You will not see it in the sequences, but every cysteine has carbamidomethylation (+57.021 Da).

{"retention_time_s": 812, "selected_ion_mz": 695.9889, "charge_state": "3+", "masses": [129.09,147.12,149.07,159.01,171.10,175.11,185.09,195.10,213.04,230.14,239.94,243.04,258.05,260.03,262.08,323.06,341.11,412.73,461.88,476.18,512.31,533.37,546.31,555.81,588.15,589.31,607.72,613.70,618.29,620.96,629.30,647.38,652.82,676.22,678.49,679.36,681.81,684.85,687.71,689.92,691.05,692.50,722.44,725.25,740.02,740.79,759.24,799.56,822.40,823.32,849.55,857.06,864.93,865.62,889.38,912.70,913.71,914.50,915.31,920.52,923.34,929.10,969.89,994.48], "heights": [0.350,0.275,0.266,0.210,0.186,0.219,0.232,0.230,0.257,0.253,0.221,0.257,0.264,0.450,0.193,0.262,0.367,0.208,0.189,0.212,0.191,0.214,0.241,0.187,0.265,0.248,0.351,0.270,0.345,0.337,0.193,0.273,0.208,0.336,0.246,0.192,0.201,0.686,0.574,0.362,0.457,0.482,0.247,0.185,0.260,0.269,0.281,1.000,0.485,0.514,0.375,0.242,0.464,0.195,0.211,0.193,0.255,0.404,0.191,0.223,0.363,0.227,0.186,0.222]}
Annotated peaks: 175.11 y1 +R, 725.25 y6, 822.40 y7 +P, 923.34 y8 +T, 994.48 y9 +A, 691.05 y12++ +EQE, 849.55 y15++ +TDT, 260.03 b2 +MQ, 857.06 b15++, 243.04 b2-NH3, 588.15 y5 or b5-NH3, 689.92 prec-H2O+++
First choice: MQETDTEQEATPHTIQAR 0.99
Modified residues: none; Chemical formula: C84H136N26O34S; Monoisotopic mass: 2084.9433 Da; Precursor mass error: +0.8 ppm; Bond coverage: 9 of 17; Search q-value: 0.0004; Source protein: Protein Notchless (Nle, Q9VPR4); Precursor neutral mass: 2084.945 Da; Order taken from the database: M1-Q2, T4-T6, E7-E9, H13-I15, Q16-A17

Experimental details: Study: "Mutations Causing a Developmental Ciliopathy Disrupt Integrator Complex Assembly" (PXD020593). The study's record names Drosophila melanogaster and Homo sapiens. The study identifies INTS13 germline variants in families with an oral-facial-digital ciliopathy and tests how they affect Integrator complex assembly. These runs are affinity pull-downs from nuclear extracts of S2 cells expressing tagged wild-type INTS13, the two patient-derived INTS13 variants, or INTS15, compared with control pull-downs, to identify co-purifying Integrator subunits. Experimental condition: strain: S2. The protein sample was treated with trypsin for digestion. Analysis was carried out on Orbitrap Fusion. Fragment masses are of low resolution, good to about 0.5 m/z.